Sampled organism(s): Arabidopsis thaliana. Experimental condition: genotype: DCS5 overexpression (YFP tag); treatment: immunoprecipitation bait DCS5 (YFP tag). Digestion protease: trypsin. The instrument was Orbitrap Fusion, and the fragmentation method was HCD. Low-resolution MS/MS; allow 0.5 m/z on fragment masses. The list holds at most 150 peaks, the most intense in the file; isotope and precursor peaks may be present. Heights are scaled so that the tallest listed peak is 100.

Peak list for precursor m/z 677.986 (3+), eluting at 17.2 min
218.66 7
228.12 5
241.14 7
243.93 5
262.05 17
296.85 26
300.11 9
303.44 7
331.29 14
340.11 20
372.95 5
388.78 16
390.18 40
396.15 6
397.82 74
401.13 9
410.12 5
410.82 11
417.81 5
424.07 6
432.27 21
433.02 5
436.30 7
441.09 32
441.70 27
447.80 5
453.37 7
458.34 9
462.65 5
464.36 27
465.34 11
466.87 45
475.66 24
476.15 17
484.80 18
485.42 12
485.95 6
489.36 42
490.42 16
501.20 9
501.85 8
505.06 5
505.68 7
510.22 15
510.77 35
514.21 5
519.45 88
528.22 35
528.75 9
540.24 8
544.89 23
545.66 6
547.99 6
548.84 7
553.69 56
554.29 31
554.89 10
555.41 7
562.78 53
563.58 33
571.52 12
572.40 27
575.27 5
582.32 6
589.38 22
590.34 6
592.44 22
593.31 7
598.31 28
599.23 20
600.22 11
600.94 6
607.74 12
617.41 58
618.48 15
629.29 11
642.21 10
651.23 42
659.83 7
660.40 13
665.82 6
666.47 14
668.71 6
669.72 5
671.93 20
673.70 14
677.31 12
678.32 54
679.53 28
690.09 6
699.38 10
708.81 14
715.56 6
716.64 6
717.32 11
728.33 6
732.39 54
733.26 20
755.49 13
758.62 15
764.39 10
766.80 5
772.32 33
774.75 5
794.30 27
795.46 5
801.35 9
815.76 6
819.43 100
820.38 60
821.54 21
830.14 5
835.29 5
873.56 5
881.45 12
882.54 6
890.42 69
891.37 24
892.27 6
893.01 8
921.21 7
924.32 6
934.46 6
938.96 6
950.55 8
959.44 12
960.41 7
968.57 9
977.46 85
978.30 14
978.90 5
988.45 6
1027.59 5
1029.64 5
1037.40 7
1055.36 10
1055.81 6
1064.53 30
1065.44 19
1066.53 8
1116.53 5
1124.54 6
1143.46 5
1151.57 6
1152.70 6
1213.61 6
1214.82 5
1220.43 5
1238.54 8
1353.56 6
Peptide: LRGHQSDSSSSASDQVQSR
Match confidence: 99%
Bonds covered: 14 of 18 | Observed mass: 2030.936 Da | Stretches of unproven order: L1-H4, S18-R19
Peaks accounted for: y2 262.05, b5 2+ 296.85, y3 390.18, b7 2+ 397.82, b4 464.36, b4 M+1 465.34, b9 2+ 484.80, y4 489.36, y4 M+1 490.42, b10-H2O 2+ 519.45, b10 2+ 528.22, b11-H2O 2+ 562.78, b5 592.44, b5 M+1 593.31, b12-H2O 2+ 598.31, y5 617.41, y5 M+1 618.48, b13 2+ 651.23, b14-H2O 2+ 699.38, y6 732.39, y6 M+1 733.26, b15 2+ 772.32, y7 819.43, y7 M+1 820.38, b8 881.45, b8 M+1 882.54, y8 890.42, y8 M+1 891.37, b9 968.57, y9 977.46, y9 M+1 978.30, y10 1064.53, y10 M+1 1065.44, b11-H2O 1124.54, y11 1151.57, b12 1213.61, y12 1238.54, y13 1353.56